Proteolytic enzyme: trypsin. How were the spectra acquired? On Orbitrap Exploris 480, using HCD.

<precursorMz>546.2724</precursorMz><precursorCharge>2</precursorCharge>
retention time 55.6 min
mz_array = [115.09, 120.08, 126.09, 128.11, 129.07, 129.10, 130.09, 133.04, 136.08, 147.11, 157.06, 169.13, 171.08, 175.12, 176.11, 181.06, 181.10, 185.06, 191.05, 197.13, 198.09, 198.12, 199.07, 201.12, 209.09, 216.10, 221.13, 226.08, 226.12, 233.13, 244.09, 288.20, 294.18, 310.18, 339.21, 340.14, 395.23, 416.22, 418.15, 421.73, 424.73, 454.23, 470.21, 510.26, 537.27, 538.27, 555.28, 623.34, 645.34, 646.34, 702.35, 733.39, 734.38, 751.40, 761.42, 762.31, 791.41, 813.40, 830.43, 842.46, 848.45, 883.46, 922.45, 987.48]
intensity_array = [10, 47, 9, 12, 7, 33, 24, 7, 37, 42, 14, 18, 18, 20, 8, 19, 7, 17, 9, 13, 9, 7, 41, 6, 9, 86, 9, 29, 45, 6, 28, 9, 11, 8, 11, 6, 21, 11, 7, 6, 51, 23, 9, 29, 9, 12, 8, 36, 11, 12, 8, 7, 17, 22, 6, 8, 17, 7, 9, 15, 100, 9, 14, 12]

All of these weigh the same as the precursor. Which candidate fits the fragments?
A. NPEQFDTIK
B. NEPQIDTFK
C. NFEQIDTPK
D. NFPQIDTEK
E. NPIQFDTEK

Candidate B.

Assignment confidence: 0.99
Peaks accounted for:
ion	m/z
y1	147.11
y2	294.18
y3	395.23
y4	510.26
y5	623.34
y6	751.40
y7	848.45
y7^2	424.73
b2	244.09
y1-H2O	129.10
y1-NH3	130.09
y6-H2O	733.39
y6-NH3	734.38
y7-NH3^2	416.22
b2-H2O	226.08
a2	216.10
precursor-H2O^2	537.27
internal-PQ-CO	198.12
internal-PQ	226.12
internal-PQI	339.21
internal-PQID	454.23
internal-PQIDT	555.28
internal-PQIDTF	702.35
F immonium	120.08